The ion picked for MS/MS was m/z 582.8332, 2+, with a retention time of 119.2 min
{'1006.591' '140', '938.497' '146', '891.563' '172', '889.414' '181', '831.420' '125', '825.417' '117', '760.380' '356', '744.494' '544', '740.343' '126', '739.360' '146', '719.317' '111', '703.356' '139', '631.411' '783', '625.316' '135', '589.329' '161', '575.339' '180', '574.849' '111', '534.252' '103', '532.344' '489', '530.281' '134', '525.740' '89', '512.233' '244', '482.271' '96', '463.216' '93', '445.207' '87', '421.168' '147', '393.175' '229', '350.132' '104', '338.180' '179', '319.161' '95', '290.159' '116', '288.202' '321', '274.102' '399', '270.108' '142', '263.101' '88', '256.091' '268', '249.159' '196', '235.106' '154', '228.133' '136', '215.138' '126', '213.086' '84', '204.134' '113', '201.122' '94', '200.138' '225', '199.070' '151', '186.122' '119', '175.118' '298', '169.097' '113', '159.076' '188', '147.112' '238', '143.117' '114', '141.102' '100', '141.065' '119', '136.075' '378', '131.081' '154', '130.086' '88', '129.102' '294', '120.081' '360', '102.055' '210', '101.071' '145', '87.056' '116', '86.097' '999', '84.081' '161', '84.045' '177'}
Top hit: ASDFLVSK[Carbamidomethyl]IK, medium
Fragment annotation: 84.081 (Imm-K-NH3), 86.097 (Imm-L/I), 120.081 (Imm-F), 129.102 (y1-H2O), 130.086 (y1-NH3), 131.081 (a2), 141.065 (b2-H2O), 147.112 (y1), 159.076 (b2), 235.106 (internal-DF-CO), 256.091 (b3-H2O), 263.101 (internal-DF), 274.102 (b3), 350.132 (internal-SDF), 393.175 (a4), 421.168 (b4), 463.216 (internal-SDFL), 532.344 (y4), 534.252 (b5), 631.411 (y5), 744.494 (y6), 891.563 (y7), 1006.591 (y8)

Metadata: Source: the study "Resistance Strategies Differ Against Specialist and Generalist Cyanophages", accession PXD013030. The proteins had been digested by trypsin. The mass spectrometer used was Q Exactive, with HCD as the fragmentation method.